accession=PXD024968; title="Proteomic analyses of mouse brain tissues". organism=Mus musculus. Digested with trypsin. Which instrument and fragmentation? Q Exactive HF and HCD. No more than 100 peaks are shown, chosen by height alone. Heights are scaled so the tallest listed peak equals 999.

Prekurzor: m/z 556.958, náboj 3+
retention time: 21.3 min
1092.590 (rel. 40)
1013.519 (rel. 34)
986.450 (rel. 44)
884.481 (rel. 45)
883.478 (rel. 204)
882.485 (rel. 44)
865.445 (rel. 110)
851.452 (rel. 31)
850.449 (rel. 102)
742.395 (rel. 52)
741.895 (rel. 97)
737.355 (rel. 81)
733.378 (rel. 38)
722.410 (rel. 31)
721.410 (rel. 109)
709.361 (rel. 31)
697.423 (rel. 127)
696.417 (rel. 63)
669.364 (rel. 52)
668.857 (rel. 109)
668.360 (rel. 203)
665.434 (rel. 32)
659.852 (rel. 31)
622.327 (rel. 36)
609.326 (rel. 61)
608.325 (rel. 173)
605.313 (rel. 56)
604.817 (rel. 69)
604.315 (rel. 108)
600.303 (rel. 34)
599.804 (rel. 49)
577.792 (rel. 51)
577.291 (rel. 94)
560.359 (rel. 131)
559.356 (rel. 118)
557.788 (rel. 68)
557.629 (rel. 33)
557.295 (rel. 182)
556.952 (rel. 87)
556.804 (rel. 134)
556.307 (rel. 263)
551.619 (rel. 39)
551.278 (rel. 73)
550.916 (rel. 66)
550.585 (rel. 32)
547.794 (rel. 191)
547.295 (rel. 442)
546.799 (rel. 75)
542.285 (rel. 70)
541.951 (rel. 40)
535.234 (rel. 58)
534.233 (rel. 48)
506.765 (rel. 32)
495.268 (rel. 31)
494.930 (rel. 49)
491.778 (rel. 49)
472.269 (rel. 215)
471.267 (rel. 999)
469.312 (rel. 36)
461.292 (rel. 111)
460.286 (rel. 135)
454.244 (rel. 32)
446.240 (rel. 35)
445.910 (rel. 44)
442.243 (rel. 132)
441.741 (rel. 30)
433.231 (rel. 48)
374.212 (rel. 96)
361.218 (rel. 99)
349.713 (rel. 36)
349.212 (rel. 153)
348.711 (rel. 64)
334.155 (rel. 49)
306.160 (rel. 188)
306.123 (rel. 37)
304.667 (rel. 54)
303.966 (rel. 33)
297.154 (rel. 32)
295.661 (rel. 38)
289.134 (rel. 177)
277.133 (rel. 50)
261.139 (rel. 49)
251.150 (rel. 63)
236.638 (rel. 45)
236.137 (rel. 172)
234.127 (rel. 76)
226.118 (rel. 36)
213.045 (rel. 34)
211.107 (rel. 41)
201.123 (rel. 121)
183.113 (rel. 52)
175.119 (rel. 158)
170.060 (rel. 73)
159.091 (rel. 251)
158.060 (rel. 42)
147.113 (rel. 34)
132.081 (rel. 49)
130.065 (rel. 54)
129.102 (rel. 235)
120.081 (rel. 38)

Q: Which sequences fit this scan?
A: WFKDNKELHPGAAR - almost certain, 99%

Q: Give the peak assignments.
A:
| m/z | ion |
|---|---|
| 175.119 | y1 |
| 374.212 | y4 |
| 471.267 | y5 |
| 236.137 | y5^2 |
| 608.325 | y6 |
| 304.667 | y6^2 |
| 721.410 | y7 |
| 850.449 | y8 |
| 1092.590 | y10 |
| 546.799 | y10^2 |
| 604.315 | y11^2 |
| 668.360 | y12^2 |
| 445.910 | y12^3 |
| 741.895 | y13^2 |
| 494.930 | y13^3 |
| 334.155 | b2 |
| 599.804 | b9^2 |
| 454.244 | y5-NH3 |
| 659.852 | y12-NH3^2 |
| 733.378 | y13-NH3^2 |
| 306.160 | a2 |
| 551.278 | p-NH3^3 |
| 226.118 | int PGA |
| 251.150 | int LH |
| 297.154 | int PGAA |
| 120.081 | imm. F |
| 159.091 | imm. W |
| 236.638 | y5^2 13C |
| 446.240 | y12^3 13C |
| 472.269 | y5 13C |
| 495.268 | y13^3 13C |
| 600.303 | b9^2 13C |
| 604.817 | y11^2 13C |
| 605.313 | y11^2 13C2 |
| 609.326 | y6 13C |
| 668.857 | y12^2 13C |
| 669.364 | y12^2 13C2 |
| 722.410 | y7 13C |
| 742.395 | y13^2 13C |
| 851.452 | y8 13C |
Likely co-fragmented peptide: EVGEHVVSVR, charge 2, m/z 555.80; its peaks: y3 361.218, y4 460.286, y5 559.356, y6 696.417, y8 882.485